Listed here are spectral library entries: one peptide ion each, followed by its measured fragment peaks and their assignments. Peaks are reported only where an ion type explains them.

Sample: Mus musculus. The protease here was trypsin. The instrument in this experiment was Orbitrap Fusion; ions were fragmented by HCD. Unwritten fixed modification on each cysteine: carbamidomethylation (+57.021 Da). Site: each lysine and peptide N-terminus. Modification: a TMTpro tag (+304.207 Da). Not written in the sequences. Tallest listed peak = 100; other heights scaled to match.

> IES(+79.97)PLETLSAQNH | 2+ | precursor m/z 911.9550
110.071  62% "H immonium"
156.077  100% "y1+"
270.120  43% "y2+"
381.152  34% "y3-NH3+"
418.300  28% "b1+"
556.249  27% "y5+"
616.363  91% "b3-H3PO4+"
862.962  26% "prec-H3PO4++"
863.461  34% "prec-H3PO4++ M+1"
863.962  42% "prec-H3PO4++ M+2"
924.469  16% "b5+"
955.537  19% "b6-H3PO4+"
1109.565  18% "y10+"
Posterior probability: 0.99

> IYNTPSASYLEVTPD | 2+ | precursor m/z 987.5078
136.076  37% "Y immonium"
199.108  4% "internal TP"
201.123  8% "internal VT"
231.098  100% "y2+"
243.134  11% "internal LE"
277.155  6% "internal YL"
332.145  24% "y3+"
418.299  20% "b1+"
581.362  11% "b2+"
695.405  24% "b3+"
768.461  6% "a4+"
778.445  5% "b4-H2O+"
796.453  71% "b4+"
980.536  9% "b6+"
1033.564  5% "b7-H2O+"
1051.574  12% "b7+"
1120.598  27% "b8-H2O+"
1138.610  17% "b8+"
1301.681  9% "b9+"
1543.800  6% "b11+"
Posterior probability: 0.99

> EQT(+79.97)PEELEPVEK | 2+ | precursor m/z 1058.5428
305.215  22% "cleaved tag"
406.262  8% "a1+"
434.258  29% "b1+"
451.320  43% "y1+"
562.313  18% "b2+"
580.366  19% "y2+"
645.353  100% "b3-H3PO4+"
776.484  83% "y4+"
887.518  8% "y5-H2O+"
905.528  16% "y5+"
1009.553  46% "prec-H3PO4++"
1010.056  62% "prec-H3PO4++ M+1"
1098.472  9% "b6+"
1113.574  8% "b7-H3PO4+"
1242.620  11% "b8-H3PO4+"
1340.590  8% "b8+"
1373.748  32% "y9+"
Posterior probability: 0.99